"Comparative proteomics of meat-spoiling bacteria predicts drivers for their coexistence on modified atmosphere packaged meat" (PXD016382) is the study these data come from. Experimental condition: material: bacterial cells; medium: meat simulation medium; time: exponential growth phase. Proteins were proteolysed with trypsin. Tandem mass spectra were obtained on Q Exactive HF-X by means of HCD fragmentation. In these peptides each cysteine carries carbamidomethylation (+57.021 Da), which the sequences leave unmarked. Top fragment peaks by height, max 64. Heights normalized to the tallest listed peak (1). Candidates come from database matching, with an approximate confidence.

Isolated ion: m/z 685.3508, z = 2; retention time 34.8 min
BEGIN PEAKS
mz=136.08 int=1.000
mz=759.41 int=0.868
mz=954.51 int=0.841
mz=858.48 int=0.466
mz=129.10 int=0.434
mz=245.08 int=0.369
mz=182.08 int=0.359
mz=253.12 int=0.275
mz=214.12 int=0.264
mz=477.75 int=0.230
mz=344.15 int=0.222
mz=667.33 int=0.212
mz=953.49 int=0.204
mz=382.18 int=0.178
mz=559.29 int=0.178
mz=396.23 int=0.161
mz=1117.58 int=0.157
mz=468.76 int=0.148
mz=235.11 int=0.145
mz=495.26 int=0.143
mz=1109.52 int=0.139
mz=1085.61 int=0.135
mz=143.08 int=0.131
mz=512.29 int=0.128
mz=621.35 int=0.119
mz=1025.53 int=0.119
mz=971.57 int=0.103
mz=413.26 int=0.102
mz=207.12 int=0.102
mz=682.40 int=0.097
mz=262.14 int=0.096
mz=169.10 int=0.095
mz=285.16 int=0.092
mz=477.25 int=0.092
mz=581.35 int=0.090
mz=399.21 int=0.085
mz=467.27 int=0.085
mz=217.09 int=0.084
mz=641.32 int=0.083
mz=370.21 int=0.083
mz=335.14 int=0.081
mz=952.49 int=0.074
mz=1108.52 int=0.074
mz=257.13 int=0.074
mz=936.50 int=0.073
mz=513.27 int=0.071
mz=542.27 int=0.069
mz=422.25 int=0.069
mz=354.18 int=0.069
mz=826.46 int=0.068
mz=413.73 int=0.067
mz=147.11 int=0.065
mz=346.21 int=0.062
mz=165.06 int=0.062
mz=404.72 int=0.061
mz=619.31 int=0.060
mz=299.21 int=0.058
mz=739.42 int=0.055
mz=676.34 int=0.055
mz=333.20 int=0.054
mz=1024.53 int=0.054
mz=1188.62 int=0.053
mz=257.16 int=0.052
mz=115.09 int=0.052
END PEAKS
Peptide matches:
1. KAVNPATGSQYAY, probability 0.99
PTMs: none | Calculated mass: 1368.6674 Da | Error: +14.3 ppm | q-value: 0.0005 | From protein: Peptide ABC transporter substrate-binding protein (oppA, A0A1D2KMJ9) | Measured neutral mass: 1368.687 Da
What each peak is:
imm. Y	136.08
y1	182.08
y2-18	235.11
y2	253.12
int(AVN)	285.16
b3	299.21
b8^2	370.21
b4-17	396.23
b9-18^2	404.72
b4	413.26
b9^2	413.73
b10-18^2	468.76
int(PATGSQ)	542.27
b11^2	559.29
b6	581.35
b7	682.40
b8	739.42
b9	826.46
b10-18	936.50
b10	954.51
b11	1117.58
b12	1188.62